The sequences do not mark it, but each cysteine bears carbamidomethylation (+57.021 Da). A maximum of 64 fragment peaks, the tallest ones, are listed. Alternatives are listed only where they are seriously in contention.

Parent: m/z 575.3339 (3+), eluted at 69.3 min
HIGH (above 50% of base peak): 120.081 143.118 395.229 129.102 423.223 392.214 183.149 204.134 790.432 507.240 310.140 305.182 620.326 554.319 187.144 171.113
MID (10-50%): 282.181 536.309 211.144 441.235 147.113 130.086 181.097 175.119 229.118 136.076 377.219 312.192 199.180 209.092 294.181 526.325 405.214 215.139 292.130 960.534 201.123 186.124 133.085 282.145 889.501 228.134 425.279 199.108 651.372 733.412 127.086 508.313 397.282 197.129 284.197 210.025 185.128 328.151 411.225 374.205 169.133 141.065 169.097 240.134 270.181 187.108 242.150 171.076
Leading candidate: EPTLIPIAVGLLDSTGK
Conf.: 99%
Precursor mass error: +1.8 ppm
Intensity explained: 75%
Peak identities: 129.10 = y1-H2O, 130.09 = y1-NH3, 143.12 = internal-AV-CO, 147.11 = y1, 171.11 = internal-AV, 183.15 = internal-IP-CO, 185.13 = internal-IA, 186.12 = y2-H2O, 187.11 = y2-NH3, 187.14 = internal-TL-CO, 197.13 = internal-TL-H2O, 199.11 = a2, 201.12 = internal-LD-CO, 204.13 = y2, 209.09 = b2-H2O, 211.14 = internal-IP, 215.14 = internal-TL, 228.13 = internal-AVG, 229.12 = internal-LD, 270.18 = internal-VGL, 282.18 = internal-PIA, 284.20 = internal-IAV, 294.18 = internal-PTL-H2O, 305.18 = y3, 310.14 = b3-H2O, 312.19 = internal-PTL, 328.15 = b3, 374.21 = y4-H2O, 392.21 = y4, 423.22 = b4-H2O, 425.28 = internal-PTLI, 441.24 = b4, 507.24 = y5, 526.33 = a5, 536.31 = b5-H2O, 554.32 = b5, 620.33 = y6, 651.37 = b6, 733.41 = y7, 790.43 = y8, 889.50 = y9, 960.53 = y10

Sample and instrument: Cleaved with trypsin. Frag. method: HCD.